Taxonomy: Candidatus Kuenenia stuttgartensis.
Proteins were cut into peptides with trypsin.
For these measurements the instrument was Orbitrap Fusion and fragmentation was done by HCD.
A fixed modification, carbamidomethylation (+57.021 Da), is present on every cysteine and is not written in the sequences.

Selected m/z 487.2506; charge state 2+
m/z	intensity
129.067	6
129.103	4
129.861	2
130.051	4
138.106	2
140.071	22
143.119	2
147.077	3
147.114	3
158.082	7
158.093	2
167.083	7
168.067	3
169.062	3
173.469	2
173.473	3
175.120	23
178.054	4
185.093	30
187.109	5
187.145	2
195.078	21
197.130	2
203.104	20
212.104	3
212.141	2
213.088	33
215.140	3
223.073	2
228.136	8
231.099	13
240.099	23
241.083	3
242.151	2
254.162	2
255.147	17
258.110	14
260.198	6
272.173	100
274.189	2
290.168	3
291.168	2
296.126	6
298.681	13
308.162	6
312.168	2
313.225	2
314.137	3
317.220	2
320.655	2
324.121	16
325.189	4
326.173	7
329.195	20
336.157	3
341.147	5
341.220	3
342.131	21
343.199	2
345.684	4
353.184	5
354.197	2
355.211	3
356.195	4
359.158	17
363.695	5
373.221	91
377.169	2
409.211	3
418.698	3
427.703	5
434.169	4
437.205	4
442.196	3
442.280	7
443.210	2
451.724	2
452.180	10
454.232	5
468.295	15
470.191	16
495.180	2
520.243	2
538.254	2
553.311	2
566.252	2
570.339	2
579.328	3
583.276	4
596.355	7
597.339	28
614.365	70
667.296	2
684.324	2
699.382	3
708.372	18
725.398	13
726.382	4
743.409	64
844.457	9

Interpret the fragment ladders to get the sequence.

For the precursor at m/z 487.2506 in charge state 2+, the neutral mass is 972.487 Da.

With water plus a proton (19.018) as the starting point, the y ladder from the C-terminus reads:
y1 175.120: +156.102 = R
y2 272.173: +97.053 = P
y3 373.221: +101.048 = T
y5 614.365: +241.144 = possibly L/I + Q (order not shown)
y6 743.409: +129.044 = E
y7 844.457: +101.048 = T
Whole peptide (MH+) minus the last y ion: 129.04 = E

Putting the steps together: ETE<gap 241.144>TPR. This is not a full sequence.

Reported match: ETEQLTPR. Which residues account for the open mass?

241.144 Da is QL, whose residues add up to 241.143.
Whole peptide: calculated 972.488 Da, measured 972.487.

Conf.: secure
Assigned peaks:
| m/z | ion |
|---|---|
| 158.093 | y(1)-NH3 |
| 175.120 | y(1) |
| 187.145 | LT-CO internal |
| 197.130 | LT-H2O internal |
| 203.104 | a(2) |
| 213.088 | b(2)-H2O |
| 215.140 | LT internal |
| 231.099 | b(2) |
| 240.099 | EQ-H2O internal |
| 242.151 | QL internal |
| 254.162 | y(2)-H2O |
| 255.147 | y(2)-NH3 |
| 258.110 | EQ internal |
| 272.173 | y(2) |
| 298.681 | y(5)-H2O++ |
| 325.189 | QLT-H2O internal |
| 341.147 | TEQ-H2O internal |
| 342.131 | b(3)-H2O |
| 343.199 | QLT internal |
| 355.211 | y(3)-H2O |
| 356.195 | y(3)-NH3 |
| 359.158 | TEQ internal |
| 363.695 | y(6)-NH3++ |
| 373.221 | y(3) |
| 468.295 | y(4)-H2O |
| 470.191 | b(4)-H2O |
| 583.276 | b(5)-H2O |
| 596.355 | y(5)-H2O |
| 597.339 | y(5)-NH3 |
| 614.365 | y(5) |
| 684.324 | b(6)-H2O |
| 725.398 | y(6)-H2O |
| 726.382 | y(6)-NH3 |
| 743.409 | y(6) |
| 844.457 | y(7) |